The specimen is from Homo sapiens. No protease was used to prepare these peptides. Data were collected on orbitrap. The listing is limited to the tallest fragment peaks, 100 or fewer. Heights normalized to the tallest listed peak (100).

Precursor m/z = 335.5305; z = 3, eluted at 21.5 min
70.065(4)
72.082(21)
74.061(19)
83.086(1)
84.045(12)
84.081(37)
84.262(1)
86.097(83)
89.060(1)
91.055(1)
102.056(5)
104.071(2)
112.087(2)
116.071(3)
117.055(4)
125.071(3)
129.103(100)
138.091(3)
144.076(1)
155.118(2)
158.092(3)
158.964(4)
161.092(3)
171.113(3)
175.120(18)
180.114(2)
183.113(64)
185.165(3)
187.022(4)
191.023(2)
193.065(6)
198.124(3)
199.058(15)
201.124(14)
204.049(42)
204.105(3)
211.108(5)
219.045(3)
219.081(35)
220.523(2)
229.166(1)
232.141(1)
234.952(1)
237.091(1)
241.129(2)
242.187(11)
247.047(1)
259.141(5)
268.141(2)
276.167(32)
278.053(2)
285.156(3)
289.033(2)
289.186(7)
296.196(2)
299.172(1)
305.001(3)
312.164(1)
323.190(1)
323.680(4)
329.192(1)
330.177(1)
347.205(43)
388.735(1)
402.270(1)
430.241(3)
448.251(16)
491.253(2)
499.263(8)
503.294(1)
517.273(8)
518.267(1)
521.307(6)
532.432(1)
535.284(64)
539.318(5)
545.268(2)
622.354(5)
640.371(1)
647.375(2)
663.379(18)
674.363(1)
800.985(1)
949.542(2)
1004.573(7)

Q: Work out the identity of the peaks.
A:
175.12  y1
276.17  y2
347.21  y3
448.25  y4
535.28  y5
663.38  y6
388.74  y7++
158.09  y1-NH3
259.14  y2-NH3
329.19  y3-H2O
330.18  y3-NH3
430.24  y4-H2O
517.27  y5-H2O
323.19  y6-H2O++
323.68  y6-NH3++
211.11  b2-H2O
539.32  b5-H2O
640.37  b6-H2O
102.06  a1
201.12  a2
1004.57  prec
242.19  int. IK
72.08  Imm-V
74.06  Imm-T
84.05  Imm-E-H2O
84.08  Imm-K-NH3
86.10  Imm-L/I
112.09  Imm-R-NH3

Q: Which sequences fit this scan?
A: EVIKSTATR (0.99)